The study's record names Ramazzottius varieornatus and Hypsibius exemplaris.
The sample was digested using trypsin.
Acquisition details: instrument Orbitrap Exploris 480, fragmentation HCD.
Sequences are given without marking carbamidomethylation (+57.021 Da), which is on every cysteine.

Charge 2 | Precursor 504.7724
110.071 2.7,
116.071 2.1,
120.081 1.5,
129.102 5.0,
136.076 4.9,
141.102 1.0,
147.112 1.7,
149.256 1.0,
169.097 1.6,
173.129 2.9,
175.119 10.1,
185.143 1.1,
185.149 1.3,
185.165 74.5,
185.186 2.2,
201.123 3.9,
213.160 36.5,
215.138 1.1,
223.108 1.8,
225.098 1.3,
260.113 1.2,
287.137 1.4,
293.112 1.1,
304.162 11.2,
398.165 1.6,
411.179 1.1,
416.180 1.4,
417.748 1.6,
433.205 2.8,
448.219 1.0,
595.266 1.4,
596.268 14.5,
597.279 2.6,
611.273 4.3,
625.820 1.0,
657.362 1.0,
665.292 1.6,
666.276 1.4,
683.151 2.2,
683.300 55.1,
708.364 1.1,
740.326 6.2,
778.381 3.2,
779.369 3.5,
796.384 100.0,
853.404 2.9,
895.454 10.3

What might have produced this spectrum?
{"LVISYEER": 0.99}

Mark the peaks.
136.08 [Imm-Y], 173.13 [internal-IS-CO], 175.12 [y1+], 185.17 [a2+], 201.12 [internal-IS], 213.16 [b2+], 287.14 [y2-NH3+], 293.11 [internal-YE], 304.16 [y2+], 416.18 [y3-NH3+], 433.21 [y3+], 596.27 [y4+], 665.29 [y5-H2O+], 666.28 [y5-NH3+], 683.30 [y5+], 778.38 [y6-H2O+], 796.38 [y6+], 895.45 [y7+]